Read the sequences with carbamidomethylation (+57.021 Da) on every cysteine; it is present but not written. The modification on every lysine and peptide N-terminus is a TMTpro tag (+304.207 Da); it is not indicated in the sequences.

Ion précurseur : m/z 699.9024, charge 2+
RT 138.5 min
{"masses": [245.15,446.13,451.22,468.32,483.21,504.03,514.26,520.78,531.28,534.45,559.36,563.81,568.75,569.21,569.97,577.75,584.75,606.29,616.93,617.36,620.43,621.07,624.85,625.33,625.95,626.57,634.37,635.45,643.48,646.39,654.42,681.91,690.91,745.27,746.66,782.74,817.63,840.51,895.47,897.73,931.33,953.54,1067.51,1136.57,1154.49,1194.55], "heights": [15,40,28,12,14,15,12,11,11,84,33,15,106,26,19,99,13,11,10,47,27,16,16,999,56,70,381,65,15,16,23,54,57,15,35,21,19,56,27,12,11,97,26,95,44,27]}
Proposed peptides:
- YSVWIGGSIL | 0.99
Calculated mass: 1397.7879 Da
Precursor error: +1.6 ppm
Matched intensity: 17%
Cleavages seen: 6 of 9
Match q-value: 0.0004
Measured neutral mass: 1397.790 Da
Explained peaks: {"245.15": "y2", "446.13": "y5", "468.32": "b1", "559.36": "y6", "654.42": "b3", "690.91": "parent-H2O²⁺", "840.51": "b4", "953.54": "b5", "1067.51": "b7", "1136.57": "b8-H2O", "1154.49": "b8"}

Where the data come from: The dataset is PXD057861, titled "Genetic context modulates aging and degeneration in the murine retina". Sample from Mus musculus. Conditions of this sample: material: retina; mixed conditions: nine mouse strains at 4, 12 and 18 months, both sexes, plus pooled carrier channel. The protease used was trypsin. How were the spectra acquired? On Orbitrap Eclipse, using CID. Fragment tolerance: 0.5 m/z.